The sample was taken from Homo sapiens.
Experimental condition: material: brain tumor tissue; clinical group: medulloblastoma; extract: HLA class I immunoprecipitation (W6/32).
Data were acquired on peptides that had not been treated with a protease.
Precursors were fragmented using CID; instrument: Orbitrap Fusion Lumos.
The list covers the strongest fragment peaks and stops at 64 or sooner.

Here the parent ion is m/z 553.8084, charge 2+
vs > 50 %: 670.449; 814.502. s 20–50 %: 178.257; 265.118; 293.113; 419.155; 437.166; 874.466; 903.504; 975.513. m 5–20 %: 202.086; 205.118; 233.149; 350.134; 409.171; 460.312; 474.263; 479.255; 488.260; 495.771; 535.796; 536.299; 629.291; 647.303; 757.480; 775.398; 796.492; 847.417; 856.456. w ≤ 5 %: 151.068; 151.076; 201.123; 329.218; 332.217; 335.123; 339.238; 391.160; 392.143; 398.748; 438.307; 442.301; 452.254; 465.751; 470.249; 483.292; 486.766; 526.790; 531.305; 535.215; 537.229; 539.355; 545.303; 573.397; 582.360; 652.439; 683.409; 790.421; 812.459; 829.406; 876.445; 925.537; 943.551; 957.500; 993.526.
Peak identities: y2+ +TL = 233.149; y3+ +V = 332.217; y4+ +K = 460.312; y5+ +I = 573.397; y6+ +P = 670.449; y7+ +S = 757.480; y8+ +G = 814.502; y9+ +E = 943.551; b2+ +YE = 293.113; b3+ +G = 350.134; b4+ +S = 437.166; b6+ +PI = 647.303; b7+ +K = 775.398; b8+ +V = 874.466; b9+ +T = 975.513; b9++ = 488.260; y4-H2O+ = 442.301; y6-H2O+ = 652.439; y8-H2O+ = 796.492; y8-H2O++ = 398.748; y9-H2O+ = 925.537; b4-H2O+ = 419.155; b6-H2O+ = 629.291; b8-H2O+ = 856.456; b9-H2O+ = 957.500; b9-H2O++ = 479.255; a2+ = 265.118; a4+ = 409.171; internal VT = 201.123; internal KVT = 329.218; internal PIK = 339.238; internal PIKV = 438.307; internal PIKVT = 539.355
Possible sequences:
1. YEGSPIKVTL - 99%
Error: +0.3 ppm
Matched intensity: 76%
Cleavages seen: 9 of 9
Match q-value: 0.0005
Order taken from the database: none